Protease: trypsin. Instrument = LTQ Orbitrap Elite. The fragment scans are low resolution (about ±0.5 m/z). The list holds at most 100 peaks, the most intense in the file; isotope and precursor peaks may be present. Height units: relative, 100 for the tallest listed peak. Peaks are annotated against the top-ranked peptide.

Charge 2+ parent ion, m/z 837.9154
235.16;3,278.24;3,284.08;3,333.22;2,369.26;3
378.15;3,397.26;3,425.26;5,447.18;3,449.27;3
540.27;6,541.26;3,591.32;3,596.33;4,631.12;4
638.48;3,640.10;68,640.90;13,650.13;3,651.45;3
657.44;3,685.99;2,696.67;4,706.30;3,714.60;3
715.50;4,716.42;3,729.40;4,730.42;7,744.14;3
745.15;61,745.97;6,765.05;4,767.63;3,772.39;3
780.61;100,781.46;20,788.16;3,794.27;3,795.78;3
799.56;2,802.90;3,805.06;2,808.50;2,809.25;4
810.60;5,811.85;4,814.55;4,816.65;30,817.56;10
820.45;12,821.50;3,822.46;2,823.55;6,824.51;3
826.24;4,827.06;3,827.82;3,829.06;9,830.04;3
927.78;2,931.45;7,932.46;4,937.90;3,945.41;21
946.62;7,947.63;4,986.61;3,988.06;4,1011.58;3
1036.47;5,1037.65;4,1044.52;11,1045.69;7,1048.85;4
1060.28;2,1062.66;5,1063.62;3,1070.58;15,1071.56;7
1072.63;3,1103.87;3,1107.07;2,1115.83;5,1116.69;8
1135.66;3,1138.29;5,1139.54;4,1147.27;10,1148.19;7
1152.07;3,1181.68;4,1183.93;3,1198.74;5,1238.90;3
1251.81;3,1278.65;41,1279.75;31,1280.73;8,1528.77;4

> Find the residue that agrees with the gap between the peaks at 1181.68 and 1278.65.
The difference is 96.97, which corresponds to proline (P), residue mass 97.05.

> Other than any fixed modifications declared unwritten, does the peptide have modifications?
Modifications to report: none.

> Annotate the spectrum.
ion	m/z
y2 +MK	278.24
y3 +F	425.26
y4 +D	540.27
y7 +IYE	945.41
y8 +V	1044.52
y9 +H	1181.68
y9^2	591.32
y10 +P	1278.65
y10^2	640.10
y12^2 +PL	745.15
y13^2 +A	780.61
b3 +DAP	284.08
b4 +L	397.26
b7 +PHV	730.42
b10 +IYE	1135.66
b13 +DFM	1528.77
a4	369.26
precursor-H2O^2	829.06
y8 M+1	1045.69
y10 M+1	1279.75

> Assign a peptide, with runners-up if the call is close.
* DAPLPHVIYEDFMK | 99%